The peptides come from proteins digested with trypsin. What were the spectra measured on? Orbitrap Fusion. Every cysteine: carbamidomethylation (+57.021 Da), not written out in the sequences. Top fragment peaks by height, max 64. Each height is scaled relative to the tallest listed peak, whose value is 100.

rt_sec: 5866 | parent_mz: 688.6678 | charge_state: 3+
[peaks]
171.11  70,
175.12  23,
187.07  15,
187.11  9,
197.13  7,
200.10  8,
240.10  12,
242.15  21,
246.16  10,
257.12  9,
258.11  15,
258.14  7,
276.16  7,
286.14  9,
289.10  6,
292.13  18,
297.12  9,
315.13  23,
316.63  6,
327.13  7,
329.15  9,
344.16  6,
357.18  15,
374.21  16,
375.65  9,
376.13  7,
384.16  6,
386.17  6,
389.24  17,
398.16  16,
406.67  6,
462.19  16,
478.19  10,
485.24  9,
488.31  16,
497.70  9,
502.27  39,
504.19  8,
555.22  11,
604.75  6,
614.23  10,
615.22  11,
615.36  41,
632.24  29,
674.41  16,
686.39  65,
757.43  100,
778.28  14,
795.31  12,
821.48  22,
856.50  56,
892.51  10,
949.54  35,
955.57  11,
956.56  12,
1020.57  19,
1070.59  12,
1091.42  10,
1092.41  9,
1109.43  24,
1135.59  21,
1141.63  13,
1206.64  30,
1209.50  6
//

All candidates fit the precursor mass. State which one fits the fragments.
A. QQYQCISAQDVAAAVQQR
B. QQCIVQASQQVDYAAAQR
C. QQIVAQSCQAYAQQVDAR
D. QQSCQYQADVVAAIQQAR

QQSCQYQADVVAAIQQAR, labeled D.

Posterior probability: 0.99
Ions assigned:
175.12  y1
187.07  internal-AD
200.10  internal-QA
240.10  b2-NH3
246.16  y2
257.12  b2
286.14  internal-ADV
289.10  internal-CQ
292.13  internal-QY
315.13  internal-QAD
327.13  b3-NH3
344.16  b3
374.21  y3
376.13  internal-QSC
478.19  internal-YQAD
485.24  y4-NH3
502.27  y4
504.19  b4
614.23  b5-H2O
615.22  b5-NH3
615.36  y5
632.24  b5
686.39  y6
757.43  y7
778.28  b6-NH3
795.31  b6
856.50  y8
955.57  y9
1070.59  y10
1091.42  b9-H2O
1092.41  b9-NH3
1109.43  b9
1141.63  y11
Apparently also in the isolation window: AVADAGAFSVVLEK/2 at m/z 688.87, with b2 171.11, b3 242.15, y2 276.16, b4 357.18, y3 389.24, y4 488.31, y6 674.41, y7 821.48, y8 892.51, y9 949.54, y10 1020.57, y11 1135.59, y12 1206.64